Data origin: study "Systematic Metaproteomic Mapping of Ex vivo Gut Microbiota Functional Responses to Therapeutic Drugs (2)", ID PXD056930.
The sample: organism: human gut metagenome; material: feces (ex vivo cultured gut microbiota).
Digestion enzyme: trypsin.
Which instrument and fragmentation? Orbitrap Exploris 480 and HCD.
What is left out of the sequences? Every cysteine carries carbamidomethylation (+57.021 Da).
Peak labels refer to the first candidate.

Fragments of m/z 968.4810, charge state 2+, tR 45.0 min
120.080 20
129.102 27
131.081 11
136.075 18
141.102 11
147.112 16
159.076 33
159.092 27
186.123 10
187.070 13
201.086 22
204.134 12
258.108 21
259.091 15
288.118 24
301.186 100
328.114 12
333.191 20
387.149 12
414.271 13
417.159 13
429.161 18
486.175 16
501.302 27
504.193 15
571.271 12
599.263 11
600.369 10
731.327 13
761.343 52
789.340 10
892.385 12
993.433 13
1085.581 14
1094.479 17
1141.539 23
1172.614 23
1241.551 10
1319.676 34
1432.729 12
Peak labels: F immonium = 120.080, y1-18 = 129.102, a2 = 131.081, y1 = 147.112, b2 = 159.076, y2-18 = 186.123, int DA = 187.070, int AE = 201.086, y2 = 204.134, int EE = 259.091, b3 = 288.118, y3 = 301.186, y4 = 414.271, b4 = 417.159, y5 = 501.302, b5 = 504.193, b6-18 = 599.263, y6 = 600.369, y11 = 1085.581, y12 = 1172.614, y13 = 1319.676
Peptide call: SAEESIFSGDAELVSLPGK
How sure: secure
Alternative assignments: nothing close
PTMs: none | Calculated monoisotopic mass: 1934.9473 Da | Mass error: +0.1 ppm | Intensity explained: 58% | Bond coverage: 13 of 18 | Neutral mass: 1934.947 Da | Cleavage: one end was not made by the enzyme